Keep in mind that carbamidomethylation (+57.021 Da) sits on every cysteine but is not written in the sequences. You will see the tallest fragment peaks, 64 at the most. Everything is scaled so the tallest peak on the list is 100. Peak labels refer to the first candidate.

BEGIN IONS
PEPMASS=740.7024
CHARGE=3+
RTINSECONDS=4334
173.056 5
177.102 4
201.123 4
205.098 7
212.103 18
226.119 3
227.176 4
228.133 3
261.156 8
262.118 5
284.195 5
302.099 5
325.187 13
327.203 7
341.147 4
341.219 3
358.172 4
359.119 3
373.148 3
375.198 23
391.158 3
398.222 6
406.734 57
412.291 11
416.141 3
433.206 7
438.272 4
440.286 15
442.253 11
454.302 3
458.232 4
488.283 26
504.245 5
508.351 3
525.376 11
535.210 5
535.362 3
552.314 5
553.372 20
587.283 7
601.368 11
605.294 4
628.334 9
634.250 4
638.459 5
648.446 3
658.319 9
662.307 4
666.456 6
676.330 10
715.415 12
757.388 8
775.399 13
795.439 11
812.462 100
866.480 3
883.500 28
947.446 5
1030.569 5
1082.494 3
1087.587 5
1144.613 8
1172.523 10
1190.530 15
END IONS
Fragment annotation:
812.462  y7
406.734  y7^2
883.500  y8
488.283  y4
375.198  y3
212.103  int. PN
1190.530  b13
325.187  int. PNI
775.399  b8
715.415  y6
601.368  y5
442.253  y8^2
795.439  y7-NH3
676.330  b7
1172.523  b13-H2O
658.319  b7-H2O
1144.613  y11
757.388  b8-H2O
261.156  y2
433.206  b4
587.283  b6-H2O
205.098  b2
398.222  y7-NH3^2
1030.569  y9
302.099  int. GDE
947.446  b10
262.118  int. GGF
504.245  b5
173.056  int. GD
1087.587  y10
552.314  int. PNILN
605.294  b6
358.172  y3-NH3
438.272  int. PNIL
177.102  a2
227.176  int. IL
228.133  int. NI
341.219  int. NIL
359.119  int. GDEG
391.158  int. EGGF
866.480  y8-NH3
Call: FGLDATAVGDEGGFAPNILNNK
Reliability: 99%
Other contenders: none close
Modifications: none | Monoisotopic mass: 2219.0859 Da | Precursor error: -0.2 ppm | Bond coverage: 17 of 21 | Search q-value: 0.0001 | Protein: Enolase (PSYICH_LOCUS12029, A0A9P0GK15)

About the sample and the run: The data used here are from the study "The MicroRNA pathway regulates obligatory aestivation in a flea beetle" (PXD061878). The sample was prepared from Psylliodes chrysocephalus. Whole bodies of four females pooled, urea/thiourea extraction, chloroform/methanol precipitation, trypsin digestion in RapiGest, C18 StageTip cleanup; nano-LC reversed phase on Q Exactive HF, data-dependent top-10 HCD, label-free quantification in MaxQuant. Experimental condition: material: whole body, adult females (pool of 4). The protease here was trypsin. These are HCD spectra.